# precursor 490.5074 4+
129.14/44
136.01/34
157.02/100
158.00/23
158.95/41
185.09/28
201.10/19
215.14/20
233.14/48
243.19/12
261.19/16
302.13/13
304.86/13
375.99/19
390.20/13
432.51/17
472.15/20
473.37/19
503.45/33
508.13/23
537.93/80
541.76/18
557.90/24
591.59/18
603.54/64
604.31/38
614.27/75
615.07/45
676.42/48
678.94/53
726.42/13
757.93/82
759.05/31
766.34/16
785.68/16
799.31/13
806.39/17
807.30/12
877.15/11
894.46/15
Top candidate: FLSPYDLTQKGRYWGK (0.99)
Elemental formula: C93H135N23O24 | Explained intensity: 40% | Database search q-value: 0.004 | Protein: Large ribosomal subunit protein uL16m (Mrpl16, Q99N93) | Location: 229-244 | Precursor neutral mass: 1958.000 Da
Peak annotations:
390.20  y3+
766.34  y6+
894.46  y7+
676.42  y11++
757.93  y12++
806.39  y13++
537.93  y13+++
261.19  b2+
304.86  b5++
785.68  b13++
129.14  y1-H2O+
243.19  b2-H2O+
233.14  a2+
136.01  imm Y
158.95  imm W

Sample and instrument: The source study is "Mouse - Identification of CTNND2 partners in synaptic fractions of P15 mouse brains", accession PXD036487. Species of origin: Mus musculus. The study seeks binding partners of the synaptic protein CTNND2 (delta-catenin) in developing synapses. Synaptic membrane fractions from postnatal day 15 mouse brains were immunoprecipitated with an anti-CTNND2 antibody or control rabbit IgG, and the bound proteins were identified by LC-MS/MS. Sample details: strain: Swiss; material: brain synaptic membrane fraction; time: postnatal day 15. Peptides were produced with trypsin as the protease. Acquisition details: instrument Orbitrap Fusion, fragmentation HCD. Fragments were measured at unit resolution, so match them within 0.5 m/z.